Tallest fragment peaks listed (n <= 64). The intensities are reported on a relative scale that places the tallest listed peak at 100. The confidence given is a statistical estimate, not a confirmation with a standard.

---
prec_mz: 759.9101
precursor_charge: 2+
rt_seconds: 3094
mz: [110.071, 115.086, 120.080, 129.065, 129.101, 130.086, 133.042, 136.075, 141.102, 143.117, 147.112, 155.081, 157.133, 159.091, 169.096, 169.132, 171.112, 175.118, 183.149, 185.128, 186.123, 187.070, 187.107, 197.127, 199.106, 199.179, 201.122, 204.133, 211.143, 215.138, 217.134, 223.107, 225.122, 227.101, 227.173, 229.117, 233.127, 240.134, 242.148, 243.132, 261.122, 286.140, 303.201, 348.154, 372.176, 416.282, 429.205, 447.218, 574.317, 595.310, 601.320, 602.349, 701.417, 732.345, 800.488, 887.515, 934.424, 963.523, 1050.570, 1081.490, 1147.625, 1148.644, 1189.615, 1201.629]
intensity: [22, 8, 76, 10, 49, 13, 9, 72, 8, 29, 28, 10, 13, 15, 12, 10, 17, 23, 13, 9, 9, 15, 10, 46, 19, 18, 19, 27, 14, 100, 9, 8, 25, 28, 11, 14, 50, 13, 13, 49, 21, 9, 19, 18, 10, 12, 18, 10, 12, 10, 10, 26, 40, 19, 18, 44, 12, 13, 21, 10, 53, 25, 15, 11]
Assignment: EIEPYSVVADIVGK (very high)
Mods: none | Molecular formula: C69H111N15O23 | Monoisotopic mass: 1517.7977 Da | Error: +5.2 ppm | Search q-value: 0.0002 | Order taken from the database: E1-I2, A9-D10
Fragment assignments: 147.112 -> y1 +K | 204.133 -> y2 +G | 303.201 -> y3 +V | 416.282 -> y4 +I | 602.349 -> y6 +AD | 701.417 -> y7 +V | 800.488 -> y8 +V | 887.515 -> y9 +S | 1050.570 -> y10 +Y | 1147.625 -> y11 +P | 574.317 -> y11++ | 243.132 -> b2 +EI | 372.176 -> b3 +E | 129.101 -> y1-H2O | 130.086 -> y1-NH3 | 186.123 -> y2-H2O | 187.107 -> y2-NH3 | 225.122 -> b2-H2O | 215.138 -> a2 | 143.117 -> internal VA-CO | 171.112 -> internal VA | 187.070 -> internal AD | 199.106 -> internal EP-CO | 201.122 -> internal DI-CO | 227.101 -> internal EP | 229.117 -> internal DI | 233.127 -> internal PY-CO | 261.122 -> internal PY | 286.140 -> internal VAD | 348.154 -> internal PYS | 447.218 -> internal PYSV | 136.075 -> immonium Y

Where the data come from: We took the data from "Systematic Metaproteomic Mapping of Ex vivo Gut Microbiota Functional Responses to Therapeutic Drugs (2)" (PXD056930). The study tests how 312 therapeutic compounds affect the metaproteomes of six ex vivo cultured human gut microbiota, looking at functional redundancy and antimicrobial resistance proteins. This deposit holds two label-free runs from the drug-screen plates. Sample conditions: organism: human gut metagenome; material: feces (ex vivo cultured gut microbiota). The protease used was trypsin. Instrument: Orbitrap Exploris 480, HCD.